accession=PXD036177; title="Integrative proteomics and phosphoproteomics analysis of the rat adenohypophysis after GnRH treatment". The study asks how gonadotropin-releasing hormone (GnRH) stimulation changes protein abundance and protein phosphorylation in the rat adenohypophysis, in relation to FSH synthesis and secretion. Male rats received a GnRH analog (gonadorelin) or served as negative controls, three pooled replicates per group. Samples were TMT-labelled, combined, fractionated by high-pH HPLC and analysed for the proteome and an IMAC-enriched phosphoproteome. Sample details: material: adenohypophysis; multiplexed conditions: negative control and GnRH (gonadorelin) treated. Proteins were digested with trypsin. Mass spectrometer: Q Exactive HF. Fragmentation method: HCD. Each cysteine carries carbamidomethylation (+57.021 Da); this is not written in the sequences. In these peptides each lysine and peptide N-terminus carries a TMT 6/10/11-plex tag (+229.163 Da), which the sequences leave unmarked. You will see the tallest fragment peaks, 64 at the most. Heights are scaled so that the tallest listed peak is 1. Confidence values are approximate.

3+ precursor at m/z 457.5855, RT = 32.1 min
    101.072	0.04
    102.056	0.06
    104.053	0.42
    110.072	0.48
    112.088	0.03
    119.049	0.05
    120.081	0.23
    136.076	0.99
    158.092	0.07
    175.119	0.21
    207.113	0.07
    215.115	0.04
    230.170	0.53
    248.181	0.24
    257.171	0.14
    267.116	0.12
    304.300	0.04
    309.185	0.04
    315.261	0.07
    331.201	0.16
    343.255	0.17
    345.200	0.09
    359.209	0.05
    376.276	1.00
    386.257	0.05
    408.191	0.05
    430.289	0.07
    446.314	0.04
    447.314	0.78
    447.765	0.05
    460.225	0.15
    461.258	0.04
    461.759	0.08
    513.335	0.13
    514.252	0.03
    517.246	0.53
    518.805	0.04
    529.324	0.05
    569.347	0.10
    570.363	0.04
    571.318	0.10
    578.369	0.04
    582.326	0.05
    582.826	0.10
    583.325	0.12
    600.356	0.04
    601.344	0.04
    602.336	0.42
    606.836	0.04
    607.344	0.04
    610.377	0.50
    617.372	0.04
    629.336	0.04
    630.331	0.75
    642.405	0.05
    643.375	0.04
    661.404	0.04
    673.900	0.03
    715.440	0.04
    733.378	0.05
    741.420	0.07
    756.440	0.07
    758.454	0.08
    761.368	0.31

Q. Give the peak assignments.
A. y1 = 376.276, y2 = 447.314, y3 = 610.377, y4 = 741.420, b1 = 345.200, b2 = 460.225, b3 = 517.246, b4 = 630.331, b5 = 761.368, y2-NH3 = 430.289, a4 = 602.336, a5 = 733.378, imm(M) = 104.053, imm(Y) = 136.076, cleaved tag = 230.170

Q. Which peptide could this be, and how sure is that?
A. DDGIMYAK (prob. 99%)